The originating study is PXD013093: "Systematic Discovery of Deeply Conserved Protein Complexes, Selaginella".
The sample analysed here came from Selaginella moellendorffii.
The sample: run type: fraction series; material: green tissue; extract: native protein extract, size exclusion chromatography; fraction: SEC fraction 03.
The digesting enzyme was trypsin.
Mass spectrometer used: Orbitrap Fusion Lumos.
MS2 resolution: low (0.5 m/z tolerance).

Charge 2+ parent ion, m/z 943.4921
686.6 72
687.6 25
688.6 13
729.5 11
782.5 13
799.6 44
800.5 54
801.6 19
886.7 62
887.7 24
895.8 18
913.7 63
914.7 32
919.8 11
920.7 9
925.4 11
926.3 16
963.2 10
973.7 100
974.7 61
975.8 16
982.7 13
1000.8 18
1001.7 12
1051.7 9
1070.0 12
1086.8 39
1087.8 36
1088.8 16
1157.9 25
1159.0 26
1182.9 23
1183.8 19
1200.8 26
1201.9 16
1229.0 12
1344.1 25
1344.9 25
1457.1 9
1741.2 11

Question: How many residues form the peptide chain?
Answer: A total of 19 residues.

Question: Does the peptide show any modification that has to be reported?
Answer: No, none to report.

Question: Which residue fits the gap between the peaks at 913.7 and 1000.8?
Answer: Observed 87.1, residue mass 87.0, matched to serine (S).

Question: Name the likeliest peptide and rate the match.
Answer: GGDSLIDAAISSLPEEALK - very strong

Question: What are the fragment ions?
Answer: y9 at 973.7, y6 at 686.6, b10 at 913.7, y8 at 886.7, y9 M+1 at 974.7, b9 at 800.5, y7 at 799.6, y10 at 1086.8, b10 M+1 at 914.7, b13 at 1200.8, y6 M+1 at 687.6, y13 M+1 at 1344.9, y11 at 1157.9, y13 at 1344.1, y8 M+1 at 887.7, b9 M+1 at 801.6, b11 at 1000.8, b13 M+1 at 1201.9, b11-H2O at 982.7, y12 at 1229.0, b11 M+1 at 1001.7, b8 at 729.5, y14 at 1457.1